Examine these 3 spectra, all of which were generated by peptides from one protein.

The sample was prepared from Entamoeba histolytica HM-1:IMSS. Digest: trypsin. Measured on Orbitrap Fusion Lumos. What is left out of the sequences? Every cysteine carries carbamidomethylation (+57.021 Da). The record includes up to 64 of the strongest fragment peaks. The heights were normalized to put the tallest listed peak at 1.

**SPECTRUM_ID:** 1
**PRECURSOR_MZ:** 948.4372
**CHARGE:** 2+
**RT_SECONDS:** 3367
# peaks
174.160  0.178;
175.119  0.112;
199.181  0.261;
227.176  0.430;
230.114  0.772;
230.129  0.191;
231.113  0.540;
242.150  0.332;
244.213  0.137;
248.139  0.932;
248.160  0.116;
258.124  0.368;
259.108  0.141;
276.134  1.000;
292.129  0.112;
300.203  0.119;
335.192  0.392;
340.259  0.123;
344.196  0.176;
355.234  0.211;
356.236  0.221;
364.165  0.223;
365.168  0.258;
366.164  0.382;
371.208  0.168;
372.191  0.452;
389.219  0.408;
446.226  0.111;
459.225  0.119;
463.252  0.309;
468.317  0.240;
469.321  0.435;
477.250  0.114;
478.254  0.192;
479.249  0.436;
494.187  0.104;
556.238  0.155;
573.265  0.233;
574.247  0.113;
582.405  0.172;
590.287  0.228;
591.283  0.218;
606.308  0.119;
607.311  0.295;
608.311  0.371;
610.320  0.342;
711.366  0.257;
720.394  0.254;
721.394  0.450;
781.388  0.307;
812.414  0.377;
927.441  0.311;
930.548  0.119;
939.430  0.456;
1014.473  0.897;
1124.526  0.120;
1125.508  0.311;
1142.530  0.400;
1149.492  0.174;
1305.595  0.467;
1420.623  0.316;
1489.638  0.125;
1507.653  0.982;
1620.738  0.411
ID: QFISDYQSDTTFQSTK, probability 99%
Ions assigned:
248.160 y2
335.192 y3
463.252 y4
610.320 y5
711.366 y6
812.414 y7
927.441 y8
1014.473 y9
1142.530 y10
1305.595 y11
1420.623 y12
1507.653 y13
1620.738 y14
276.134 b2
389.219 b3
591.283 b5
446.226 y4-NH3
1124.526 y10-H2O
1125.508 y10-NH3
1489.638 y13-H2O
258.124 b2-H2O
259.108 b2-NH3
371.208 b3-H2O
372.191 b3-NH3
459.225 b4-NH3
573.265 b5-H2O
574.247 b5-NH3
248.139 a2
939.430 precursor-H2O^2
292.129 int(YQ)
494.187 int(SDYQ)

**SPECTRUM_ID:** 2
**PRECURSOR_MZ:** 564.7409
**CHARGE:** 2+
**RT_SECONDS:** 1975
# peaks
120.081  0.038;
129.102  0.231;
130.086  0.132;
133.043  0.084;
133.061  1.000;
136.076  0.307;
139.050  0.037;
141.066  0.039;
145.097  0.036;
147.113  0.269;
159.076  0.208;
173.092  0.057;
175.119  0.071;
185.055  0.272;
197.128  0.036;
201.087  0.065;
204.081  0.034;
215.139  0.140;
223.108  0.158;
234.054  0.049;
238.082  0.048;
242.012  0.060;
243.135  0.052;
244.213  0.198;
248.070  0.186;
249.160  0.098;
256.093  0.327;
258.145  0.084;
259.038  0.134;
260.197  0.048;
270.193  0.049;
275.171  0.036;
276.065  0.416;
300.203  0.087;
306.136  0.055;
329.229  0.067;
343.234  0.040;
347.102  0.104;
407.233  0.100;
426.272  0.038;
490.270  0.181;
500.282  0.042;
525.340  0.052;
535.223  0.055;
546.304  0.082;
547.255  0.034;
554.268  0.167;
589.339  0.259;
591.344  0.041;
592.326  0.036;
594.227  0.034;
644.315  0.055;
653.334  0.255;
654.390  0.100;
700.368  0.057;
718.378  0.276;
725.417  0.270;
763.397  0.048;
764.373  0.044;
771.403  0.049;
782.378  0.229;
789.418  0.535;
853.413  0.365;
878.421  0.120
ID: DCAEVM(+15.99)M(+15.99)IK, probability 99%
Ions assigned:
147.113 y1
260.197 y2
407.233 y3
554.268 y4
653.334 y5
782.378 y6
853.413 y7
276.065 b2
347.102 b3
129.102 y1-H2O
130.086 y1-NH3
343.234 y3-CH4SO
490.270 y4-CH4SO
589.339 y5-CH4SO
718.378 y6-CH4SO
764.373 y6-H2O
789.418 y7-CH4SO
248.070 a2
133.043 imm(C(cam))

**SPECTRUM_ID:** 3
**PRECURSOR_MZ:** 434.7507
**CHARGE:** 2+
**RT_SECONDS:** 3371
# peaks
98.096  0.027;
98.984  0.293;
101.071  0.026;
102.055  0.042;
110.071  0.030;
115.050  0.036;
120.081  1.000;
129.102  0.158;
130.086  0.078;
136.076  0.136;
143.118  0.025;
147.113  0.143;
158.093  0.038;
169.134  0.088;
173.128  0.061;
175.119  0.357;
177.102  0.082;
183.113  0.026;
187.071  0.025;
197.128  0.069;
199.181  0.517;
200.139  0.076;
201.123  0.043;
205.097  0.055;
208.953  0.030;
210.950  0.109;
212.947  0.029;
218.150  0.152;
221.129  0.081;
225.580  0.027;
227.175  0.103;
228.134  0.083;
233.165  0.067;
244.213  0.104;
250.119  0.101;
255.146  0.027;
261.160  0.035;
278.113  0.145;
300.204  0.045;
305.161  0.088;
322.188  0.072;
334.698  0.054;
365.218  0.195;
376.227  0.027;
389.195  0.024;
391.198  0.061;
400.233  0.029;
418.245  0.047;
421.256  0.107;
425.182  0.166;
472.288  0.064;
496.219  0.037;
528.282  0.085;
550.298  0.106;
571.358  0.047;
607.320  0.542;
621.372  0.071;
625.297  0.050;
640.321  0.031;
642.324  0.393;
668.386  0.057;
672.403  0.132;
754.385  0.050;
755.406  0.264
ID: LLNYFAK, probability 99%
Ions assigned:
147.113 y1
218.150 y2
365.218 y3
528.282 y4
642.324 y5
755.406 y6
227.175 b2
129.102 y1-H2O
130.086 y1-NH3
200.139 y2-H2O
201.123 y2-NH3
625.297 y5-NH3
199.181 a2
228.134 int(LN)
250.119 int(NY-CO)
278.113 int(NY)
391.198 int(LNY)
425.182 int(NYF)
496.219 int(NYFA)
120.081 imm(F)
136.076 imm(Y)

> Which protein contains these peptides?
Uncharacterized protein (EHI_151280, C4LSH1).

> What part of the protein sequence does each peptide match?
QFISDYQSDTTFQSTK (11-26), DCAEVMMIK (241-249), LLNYFAK (457-463).

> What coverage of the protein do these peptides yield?
Coverage 5% (32/599 residues).